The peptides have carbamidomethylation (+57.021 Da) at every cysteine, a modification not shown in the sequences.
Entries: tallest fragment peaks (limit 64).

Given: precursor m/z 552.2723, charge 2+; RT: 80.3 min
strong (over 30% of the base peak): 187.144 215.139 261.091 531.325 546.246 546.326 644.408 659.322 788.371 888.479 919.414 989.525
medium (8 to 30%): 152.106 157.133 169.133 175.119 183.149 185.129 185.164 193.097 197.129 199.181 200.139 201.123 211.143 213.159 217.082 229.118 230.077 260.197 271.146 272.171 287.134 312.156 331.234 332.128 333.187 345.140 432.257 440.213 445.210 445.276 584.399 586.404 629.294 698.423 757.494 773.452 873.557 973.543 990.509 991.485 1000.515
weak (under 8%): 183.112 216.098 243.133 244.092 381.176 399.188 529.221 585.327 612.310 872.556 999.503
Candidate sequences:
1. LAMEIPNCR: confident, 99%
Modified residues: only the fixed ones; Monoisotopic mass: 1102.5263 Da; Precursor error: +3.4 ppm; Intensity explained: 26%; Source protein: 2-oxoglutarate:ferredoxin oxidoreductase (aq_1166, O67228); Protein's organism: Aquifex aeolicus; Neutral mass: 1102.530 Da; Specificity: one end was not made by the enzyme; Order not shown by the fragments: L1-A2, P6-C8
Matched peaks:
157.133	a(2)
175.119	y(1)
185.129	b(2)
332.128	int AME
445.210	b(4)
529.221	y(4)-NH3
546.246	y(4)
659.322	y(5)
788.371	y(6)
919.414	y(7)

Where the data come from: Sample origin: Aquifex aeolicus. Conditions of this sample: strain: VF5; material: cells; medium: SME mineral medium with thiosulfate under H2/CO2; time: late exponential phase; extract: total protein extract (5% SDS), S-Trap digestion. Protease: trypsin. MS instrument: Q Exactive | fragmentation: HCD.